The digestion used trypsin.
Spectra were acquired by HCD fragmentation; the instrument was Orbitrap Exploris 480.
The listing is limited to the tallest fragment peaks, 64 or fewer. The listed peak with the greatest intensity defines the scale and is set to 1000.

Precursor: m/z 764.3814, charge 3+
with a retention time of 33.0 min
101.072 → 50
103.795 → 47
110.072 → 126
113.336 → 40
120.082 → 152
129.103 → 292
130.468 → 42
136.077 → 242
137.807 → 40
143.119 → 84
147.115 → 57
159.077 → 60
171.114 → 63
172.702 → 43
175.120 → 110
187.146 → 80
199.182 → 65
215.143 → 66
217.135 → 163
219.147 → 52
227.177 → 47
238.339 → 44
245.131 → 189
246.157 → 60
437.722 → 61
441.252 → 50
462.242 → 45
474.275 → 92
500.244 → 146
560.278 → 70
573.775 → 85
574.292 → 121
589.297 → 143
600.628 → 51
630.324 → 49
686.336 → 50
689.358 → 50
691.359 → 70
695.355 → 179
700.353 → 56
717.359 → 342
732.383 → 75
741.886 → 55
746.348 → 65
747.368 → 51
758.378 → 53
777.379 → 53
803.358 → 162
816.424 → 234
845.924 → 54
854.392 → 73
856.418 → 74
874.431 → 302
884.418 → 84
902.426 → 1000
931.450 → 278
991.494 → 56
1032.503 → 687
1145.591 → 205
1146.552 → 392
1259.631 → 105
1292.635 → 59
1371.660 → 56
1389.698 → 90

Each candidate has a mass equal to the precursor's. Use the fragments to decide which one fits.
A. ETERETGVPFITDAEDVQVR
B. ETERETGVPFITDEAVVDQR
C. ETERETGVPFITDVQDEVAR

ETERETGVPFITDVQDEVAR, listed as C. The b and y ion matches total 15 for A, 15 for B and 19 for C.

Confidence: high, 99%
Marked peaks: 101.072 = Q immonium | 120.082 = F immonium | 143.119 = int VA-CO | 159.077 = int TG | 171.114 = int VA | 175.120 = y1 | 217.135 = int PF-CO | 245.131 = int PF | 246.157 = y2 | 474.275 = y4 | 500.244 = b9^2+ | 573.775 = b10^2+ | 574.292 = int PFITD | 589.297 = y5 | 630.324 = b11^2+ | 695.355 = y12^2+ | 717.359 = y6 | 746.348 = b6 | 758.378 = prec-H2O^3+ | 803.358 = b7 | 816.424 = y7 | 874.431 = a8 | 884.418 = b8-H2O | 902.426 = b8 | 931.450 = y8 | 1032.503 = y9 | 1145.591 = y10 | 1146.552 = b10 | 1259.631 = b11 | 1292.635 = y11 | 1389.698 = y12